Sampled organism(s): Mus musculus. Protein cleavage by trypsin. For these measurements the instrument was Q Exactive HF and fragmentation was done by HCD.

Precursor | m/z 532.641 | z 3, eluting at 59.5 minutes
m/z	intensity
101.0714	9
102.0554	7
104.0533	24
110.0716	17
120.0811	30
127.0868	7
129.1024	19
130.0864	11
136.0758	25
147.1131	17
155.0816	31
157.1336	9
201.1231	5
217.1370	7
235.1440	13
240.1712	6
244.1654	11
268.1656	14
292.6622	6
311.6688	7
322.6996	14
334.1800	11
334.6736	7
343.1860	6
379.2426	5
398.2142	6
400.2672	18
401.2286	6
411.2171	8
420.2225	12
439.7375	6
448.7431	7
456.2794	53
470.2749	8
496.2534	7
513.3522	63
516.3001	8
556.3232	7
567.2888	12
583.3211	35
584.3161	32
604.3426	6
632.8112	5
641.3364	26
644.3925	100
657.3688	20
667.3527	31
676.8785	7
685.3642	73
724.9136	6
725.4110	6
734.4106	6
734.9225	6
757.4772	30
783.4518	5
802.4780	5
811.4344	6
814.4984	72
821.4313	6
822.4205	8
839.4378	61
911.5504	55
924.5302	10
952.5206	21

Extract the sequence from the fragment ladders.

The neutral mass is 1594.901 Da for the 3+ precursor at m/z 532.641.

In the y series, reading runs from the C-terminus and begins at water plus a proton (19.018):
y1 147.1131: +128.0953 = K
y2 244.1654: +97.0523 = P
y3 400.2672: +156.1018 = R
y4 513.3522: +113.0850 = L/I
y5 644.3925: +131.0403 = M
y6 757.4772: +113.0847 = L/I
y7 814.4984: +57.0212 = G
y8 911.5504: +97.0520 = P
Between the last y ion and the whole peptide (MH+): 684.36 = a gap of unknown composition

The b series goes from the N-terminus, and its starting value is a proton (1.007):
b ion 584.3161: +583.3088 = a gap of unknown composition
b ion 685.3642: +101.0481 = T
b ion 839.4378: +154.0736 = a gap that fits G + P (order open)
b ion 952.5206: +113.0828 = L/I

Sequence with mass gaps: [583.3088 Da]TPGLMLRPK. L is written for L/I.

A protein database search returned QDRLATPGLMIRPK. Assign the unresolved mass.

QDRLA accounts for the 583.3088 gap (calc. 583.308).
Peptide mass: 1594.898 Da (calculated).

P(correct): 99%
Peak identities: 101.0714 a_1; 104.0533 imm(M); 127.0868 internal PG-CO; 129.1024 y_1-H2O; 130.0864 y_1-NH3; 147.1131 y_1; 155.0816 internal PG; 244.1654 y_2; 268.1656 internal PGL; 292.6622 b_5²⁺; 322.6996 y_5²⁺; 334.1800 b_6-H2O²⁺; 334.6736 b_6-NH3²⁺; 343.1860 b_6²⁺; 379.2426 y_6²⁺; 400.2672 y_3; 411.2171 b_8-H2O²⁺; 420.2225 b_8²⁺; 456.2794 y_8²⁺; 496.2534 b_4-NH3; 513.3522 y_4; 556.3232 a_5; 567.2888 b_5-NH3; 584.3161 b_5; 644.3925 y_5; 657.3688 a_6; 667.3527 b_6-H2O; 676.8785 b_12²⁺; 685.3642 b_6; 725.4110 b_13²⁺; 757.4772 y_6; 814.4984 y_7; 821.4313 b_8-H2O; 839.4378 b_8; 911.5504 y_8; 924.5302 a_9; 952.5206 b_9